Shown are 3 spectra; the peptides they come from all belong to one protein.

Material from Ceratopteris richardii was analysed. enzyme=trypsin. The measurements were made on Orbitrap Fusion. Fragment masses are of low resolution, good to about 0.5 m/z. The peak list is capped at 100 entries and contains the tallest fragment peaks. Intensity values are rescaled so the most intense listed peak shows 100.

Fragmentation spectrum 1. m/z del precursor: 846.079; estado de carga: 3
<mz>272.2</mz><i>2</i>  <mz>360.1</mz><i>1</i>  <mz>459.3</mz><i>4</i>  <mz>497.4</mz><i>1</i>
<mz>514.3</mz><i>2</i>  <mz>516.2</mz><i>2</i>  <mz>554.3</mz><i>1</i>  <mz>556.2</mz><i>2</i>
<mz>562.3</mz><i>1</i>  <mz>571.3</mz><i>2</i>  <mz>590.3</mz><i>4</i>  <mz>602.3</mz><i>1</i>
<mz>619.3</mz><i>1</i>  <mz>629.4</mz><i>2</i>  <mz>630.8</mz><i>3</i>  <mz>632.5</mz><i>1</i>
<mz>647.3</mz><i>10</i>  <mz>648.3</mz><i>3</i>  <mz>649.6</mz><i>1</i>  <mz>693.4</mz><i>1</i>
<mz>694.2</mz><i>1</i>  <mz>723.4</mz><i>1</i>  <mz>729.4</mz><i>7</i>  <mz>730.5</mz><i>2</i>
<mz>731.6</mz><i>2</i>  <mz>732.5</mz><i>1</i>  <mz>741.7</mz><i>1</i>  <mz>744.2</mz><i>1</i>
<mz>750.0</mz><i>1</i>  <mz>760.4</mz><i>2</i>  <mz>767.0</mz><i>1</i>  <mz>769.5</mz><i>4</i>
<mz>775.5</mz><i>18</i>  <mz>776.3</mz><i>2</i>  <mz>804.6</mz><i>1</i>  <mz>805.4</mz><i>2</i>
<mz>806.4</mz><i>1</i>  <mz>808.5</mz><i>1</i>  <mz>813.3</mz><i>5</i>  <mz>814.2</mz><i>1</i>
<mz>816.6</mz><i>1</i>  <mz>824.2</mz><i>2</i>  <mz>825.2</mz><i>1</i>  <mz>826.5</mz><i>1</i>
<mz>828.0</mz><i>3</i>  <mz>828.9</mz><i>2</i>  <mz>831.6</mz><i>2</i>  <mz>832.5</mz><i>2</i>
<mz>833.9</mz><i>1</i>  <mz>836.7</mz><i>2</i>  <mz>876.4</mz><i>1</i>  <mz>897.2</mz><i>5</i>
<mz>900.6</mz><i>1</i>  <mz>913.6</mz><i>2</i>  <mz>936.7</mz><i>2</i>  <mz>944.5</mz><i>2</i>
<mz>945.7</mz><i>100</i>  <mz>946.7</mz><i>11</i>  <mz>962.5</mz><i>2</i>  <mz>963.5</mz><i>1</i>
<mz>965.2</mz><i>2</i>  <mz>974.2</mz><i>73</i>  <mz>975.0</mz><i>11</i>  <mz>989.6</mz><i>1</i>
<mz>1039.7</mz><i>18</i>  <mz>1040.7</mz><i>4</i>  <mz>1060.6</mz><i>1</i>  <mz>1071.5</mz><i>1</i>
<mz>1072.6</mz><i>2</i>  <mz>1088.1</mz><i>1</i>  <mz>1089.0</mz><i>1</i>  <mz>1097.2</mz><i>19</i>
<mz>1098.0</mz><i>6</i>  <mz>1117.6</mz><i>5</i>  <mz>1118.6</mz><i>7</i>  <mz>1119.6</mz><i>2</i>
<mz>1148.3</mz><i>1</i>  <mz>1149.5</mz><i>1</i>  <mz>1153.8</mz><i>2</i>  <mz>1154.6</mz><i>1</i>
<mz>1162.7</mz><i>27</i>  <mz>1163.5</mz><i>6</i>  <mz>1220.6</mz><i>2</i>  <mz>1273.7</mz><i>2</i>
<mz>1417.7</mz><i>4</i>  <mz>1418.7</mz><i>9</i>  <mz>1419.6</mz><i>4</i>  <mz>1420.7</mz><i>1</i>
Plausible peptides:
  VLMDMGPPYSNNVELASFHTVSK, 99%
Fragment ions:
ion	m/z
b(4)	459.3
b(5)	590.3
y(17)^3+	630.8
b(6)	647.3
b(6) isotope	648.3
y(21)^3+	775.5
y(7)	805.4
y(7) isotope	806.4
y(16)^2+	897.2
y(17)^2+	945.7
y(18)-18^2+	965.2
y(18)^2+	974.2
y(19)^2+	1039.7
y(20)^2+	1097.2
y(10)	1118.6
y(10) isotope	1119.6
y(21)^2+	1162.7
b(13)	1418.7
b(13) isotope	1419.6

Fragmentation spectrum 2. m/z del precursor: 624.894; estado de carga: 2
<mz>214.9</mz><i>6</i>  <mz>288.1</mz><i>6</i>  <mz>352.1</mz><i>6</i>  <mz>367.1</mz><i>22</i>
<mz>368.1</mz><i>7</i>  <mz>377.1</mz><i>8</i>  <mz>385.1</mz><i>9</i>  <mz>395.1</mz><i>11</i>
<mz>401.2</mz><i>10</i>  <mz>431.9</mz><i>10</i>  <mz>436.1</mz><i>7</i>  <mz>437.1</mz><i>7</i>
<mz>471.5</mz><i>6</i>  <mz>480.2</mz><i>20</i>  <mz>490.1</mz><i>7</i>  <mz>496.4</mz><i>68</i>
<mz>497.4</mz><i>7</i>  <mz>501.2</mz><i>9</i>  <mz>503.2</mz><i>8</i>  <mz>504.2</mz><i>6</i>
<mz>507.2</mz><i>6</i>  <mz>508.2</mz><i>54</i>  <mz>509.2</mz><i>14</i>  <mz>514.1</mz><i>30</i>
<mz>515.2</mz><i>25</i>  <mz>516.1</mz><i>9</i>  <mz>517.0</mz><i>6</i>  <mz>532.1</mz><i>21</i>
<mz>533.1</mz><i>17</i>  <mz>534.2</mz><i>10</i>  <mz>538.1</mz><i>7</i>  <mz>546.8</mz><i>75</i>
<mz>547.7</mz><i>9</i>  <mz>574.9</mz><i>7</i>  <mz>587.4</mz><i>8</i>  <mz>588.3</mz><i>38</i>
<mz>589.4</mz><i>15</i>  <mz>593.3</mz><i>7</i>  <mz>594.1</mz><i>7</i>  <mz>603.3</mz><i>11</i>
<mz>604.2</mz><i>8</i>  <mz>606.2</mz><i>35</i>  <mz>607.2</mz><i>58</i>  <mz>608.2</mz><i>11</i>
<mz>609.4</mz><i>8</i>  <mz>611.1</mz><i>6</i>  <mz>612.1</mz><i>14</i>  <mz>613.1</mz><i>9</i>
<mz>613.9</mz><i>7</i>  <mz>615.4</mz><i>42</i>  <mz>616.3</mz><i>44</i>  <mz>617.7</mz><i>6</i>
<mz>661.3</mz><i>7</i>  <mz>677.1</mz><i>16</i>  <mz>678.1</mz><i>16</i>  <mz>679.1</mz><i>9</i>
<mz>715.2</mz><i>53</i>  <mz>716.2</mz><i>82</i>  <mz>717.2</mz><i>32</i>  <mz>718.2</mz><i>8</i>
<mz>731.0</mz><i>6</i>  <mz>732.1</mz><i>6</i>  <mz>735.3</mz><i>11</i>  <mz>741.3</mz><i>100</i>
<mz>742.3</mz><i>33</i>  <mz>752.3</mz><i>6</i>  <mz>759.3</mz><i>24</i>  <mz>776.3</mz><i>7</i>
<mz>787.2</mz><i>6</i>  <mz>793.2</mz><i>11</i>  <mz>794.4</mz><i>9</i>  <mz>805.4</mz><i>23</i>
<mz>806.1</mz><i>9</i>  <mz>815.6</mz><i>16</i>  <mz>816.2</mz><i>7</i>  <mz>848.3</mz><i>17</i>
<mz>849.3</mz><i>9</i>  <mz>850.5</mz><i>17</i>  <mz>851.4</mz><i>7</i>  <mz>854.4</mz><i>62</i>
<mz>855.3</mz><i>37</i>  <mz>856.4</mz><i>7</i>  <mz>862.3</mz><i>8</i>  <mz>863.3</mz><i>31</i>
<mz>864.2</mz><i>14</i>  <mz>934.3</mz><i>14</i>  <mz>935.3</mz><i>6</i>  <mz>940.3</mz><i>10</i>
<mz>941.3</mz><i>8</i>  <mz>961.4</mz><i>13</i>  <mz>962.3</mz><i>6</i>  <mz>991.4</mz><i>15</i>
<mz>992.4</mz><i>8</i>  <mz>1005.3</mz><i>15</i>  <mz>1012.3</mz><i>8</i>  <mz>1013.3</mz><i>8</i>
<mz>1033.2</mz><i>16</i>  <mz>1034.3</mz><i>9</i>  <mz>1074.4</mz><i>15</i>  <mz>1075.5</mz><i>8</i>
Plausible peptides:
  GVTHLLNILIR, 99%
Fragment ions:
ion	m/z
y(2)	288.1
a(4)	367.1
b(4)-18	377.1
b(4)	395.1
y(3)	401.2
b(5)-18	490.1
y(8)^2+	496.4
b(5)	508.2
b(5) isotope	509.2
y(4)	514.1
y(9)^2+	546.8
b(6)-18	603.3
y(5)-17	611.1
parent-18^2+	615.4
b(7)	735.3
y(6)	741.3
y(6) isotope	742.3
b(8)	848.3
b(8) isotope	849.3
y(7)	854.4
y(7) isotope	855.3
b(9)	961.4
b(9) isotope	962.3
y(8)	991.4
y(8) isotope	992.4
b(10)	1074.4

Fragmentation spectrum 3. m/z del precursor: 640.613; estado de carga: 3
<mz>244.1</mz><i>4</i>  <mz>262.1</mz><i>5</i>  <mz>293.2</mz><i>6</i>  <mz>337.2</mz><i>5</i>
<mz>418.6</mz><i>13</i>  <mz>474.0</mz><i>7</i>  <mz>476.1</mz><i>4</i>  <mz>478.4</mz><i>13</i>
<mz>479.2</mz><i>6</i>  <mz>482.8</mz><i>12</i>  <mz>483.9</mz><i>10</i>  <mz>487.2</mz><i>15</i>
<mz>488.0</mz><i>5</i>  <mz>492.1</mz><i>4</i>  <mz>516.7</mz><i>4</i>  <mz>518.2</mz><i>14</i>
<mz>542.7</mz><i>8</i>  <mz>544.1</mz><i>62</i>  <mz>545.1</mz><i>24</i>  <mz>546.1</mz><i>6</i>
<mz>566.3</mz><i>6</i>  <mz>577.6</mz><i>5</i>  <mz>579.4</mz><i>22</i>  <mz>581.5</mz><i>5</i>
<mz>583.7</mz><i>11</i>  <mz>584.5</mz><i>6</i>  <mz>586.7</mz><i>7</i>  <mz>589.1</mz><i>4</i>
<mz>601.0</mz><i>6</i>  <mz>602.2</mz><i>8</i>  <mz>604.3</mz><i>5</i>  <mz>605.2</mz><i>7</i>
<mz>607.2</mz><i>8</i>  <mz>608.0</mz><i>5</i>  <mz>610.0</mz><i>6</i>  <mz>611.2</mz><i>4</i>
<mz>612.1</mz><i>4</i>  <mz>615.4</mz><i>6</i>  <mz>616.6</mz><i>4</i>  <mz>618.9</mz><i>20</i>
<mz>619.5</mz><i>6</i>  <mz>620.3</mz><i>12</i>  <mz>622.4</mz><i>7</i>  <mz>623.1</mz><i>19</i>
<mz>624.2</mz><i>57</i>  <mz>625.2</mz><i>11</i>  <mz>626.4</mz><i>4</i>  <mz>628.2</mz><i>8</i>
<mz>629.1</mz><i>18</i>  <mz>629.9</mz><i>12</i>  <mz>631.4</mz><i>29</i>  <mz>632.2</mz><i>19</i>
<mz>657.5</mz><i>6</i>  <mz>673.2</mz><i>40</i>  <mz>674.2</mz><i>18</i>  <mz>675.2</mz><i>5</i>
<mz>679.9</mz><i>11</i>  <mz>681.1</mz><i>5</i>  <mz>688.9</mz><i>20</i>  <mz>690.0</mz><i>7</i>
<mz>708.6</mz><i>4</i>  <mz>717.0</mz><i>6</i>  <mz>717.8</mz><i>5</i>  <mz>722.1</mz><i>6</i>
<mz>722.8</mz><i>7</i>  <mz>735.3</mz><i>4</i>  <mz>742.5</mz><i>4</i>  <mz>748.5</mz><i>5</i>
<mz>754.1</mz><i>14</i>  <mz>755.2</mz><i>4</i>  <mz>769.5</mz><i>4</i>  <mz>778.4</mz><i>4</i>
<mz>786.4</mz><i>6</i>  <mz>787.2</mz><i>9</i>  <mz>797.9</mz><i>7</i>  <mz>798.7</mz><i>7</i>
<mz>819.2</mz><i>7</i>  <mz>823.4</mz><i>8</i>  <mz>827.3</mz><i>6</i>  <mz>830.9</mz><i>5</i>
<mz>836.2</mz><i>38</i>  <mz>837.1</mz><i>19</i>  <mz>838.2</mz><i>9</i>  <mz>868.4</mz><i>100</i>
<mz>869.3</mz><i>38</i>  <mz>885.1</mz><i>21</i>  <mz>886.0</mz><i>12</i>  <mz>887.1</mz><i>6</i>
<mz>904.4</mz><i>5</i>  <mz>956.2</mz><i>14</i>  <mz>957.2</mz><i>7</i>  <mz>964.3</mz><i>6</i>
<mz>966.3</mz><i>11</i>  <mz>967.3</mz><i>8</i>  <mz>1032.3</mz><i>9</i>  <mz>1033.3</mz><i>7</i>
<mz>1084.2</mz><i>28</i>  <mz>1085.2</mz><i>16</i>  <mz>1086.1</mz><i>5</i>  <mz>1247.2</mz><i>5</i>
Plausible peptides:
  TFNEDFMAQYEGPQSR, 99%
Fragment ions:
ion	m/z
y(7)^2+	418.6
b(8)^2+	478.4
y(8)^2+	482.8
y(4)	487.2
y(4) isotope	488.0
b(4)	492.1
y(9)^2+	518.2
y(5)	544.1
y(5) isotope	545.1
y(10)^2+	583.7
b(5)	607.2
b(10)^2+	624.2
y(6)	673.2
y(6) isotope	674.2
b(11)^2+	688.9
b(6)	754.1
b(6) isotope	755.2
y(7)-17	819.2
y(7)	836.2
y(7) isotope	837.1
b(7)	885.1
b(7) isotope	886.0
b(8)	956.2
b(8) isotope	957.2
y(8)	964.3
b(9)	1084.2
b(9) isotope	1085.2

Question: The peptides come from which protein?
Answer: Aminotransferase class I/classII large domain-containing protein (KP509_25G051100, A0A8T2RS63).

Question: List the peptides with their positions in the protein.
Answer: GVTHLLNILIR (143-153), VLMDMGPPYSNNVELASFHTVSK (270-292), TFNEDFMAQYEGPQSR (464-479).

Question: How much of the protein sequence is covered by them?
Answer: The peptides include 50 of the 480 residues of the protein (10%).